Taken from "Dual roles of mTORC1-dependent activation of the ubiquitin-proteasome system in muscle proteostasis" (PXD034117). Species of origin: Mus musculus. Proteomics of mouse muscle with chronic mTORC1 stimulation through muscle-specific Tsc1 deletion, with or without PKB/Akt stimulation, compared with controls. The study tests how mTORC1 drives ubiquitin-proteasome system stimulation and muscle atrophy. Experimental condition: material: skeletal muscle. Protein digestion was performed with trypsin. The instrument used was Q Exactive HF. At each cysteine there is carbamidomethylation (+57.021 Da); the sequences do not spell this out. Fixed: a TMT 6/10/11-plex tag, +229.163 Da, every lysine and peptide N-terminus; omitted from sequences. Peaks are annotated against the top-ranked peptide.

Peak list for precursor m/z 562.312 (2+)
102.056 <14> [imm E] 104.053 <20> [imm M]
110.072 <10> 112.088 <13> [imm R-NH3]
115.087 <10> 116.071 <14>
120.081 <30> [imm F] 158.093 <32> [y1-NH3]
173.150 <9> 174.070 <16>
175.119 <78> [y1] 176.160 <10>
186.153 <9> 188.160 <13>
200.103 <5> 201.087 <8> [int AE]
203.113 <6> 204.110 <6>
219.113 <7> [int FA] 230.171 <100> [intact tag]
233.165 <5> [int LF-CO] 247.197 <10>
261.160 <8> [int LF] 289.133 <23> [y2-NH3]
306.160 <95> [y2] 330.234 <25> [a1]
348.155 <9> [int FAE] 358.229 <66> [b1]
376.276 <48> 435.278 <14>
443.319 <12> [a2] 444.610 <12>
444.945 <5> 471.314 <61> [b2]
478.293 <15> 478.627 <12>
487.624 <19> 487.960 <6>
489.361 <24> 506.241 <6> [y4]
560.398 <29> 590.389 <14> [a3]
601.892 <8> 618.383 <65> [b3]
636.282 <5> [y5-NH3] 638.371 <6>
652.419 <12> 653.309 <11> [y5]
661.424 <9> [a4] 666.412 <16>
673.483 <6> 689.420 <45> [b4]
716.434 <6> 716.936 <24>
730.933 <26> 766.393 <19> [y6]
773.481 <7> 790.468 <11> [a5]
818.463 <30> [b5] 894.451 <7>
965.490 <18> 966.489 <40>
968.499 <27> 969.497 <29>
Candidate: QLFAEMR [firm]
Calculated monoisotopic mass: 1122.6059 Da | Backbone bonds with an ion: 6 of 6 | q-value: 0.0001 | Protein match: Dystrobrevin alpha (Dtna, Q9D2N4) | Location: 17-23 | Neutral mass: 1122.609 Da | Residues the ladder does not order: none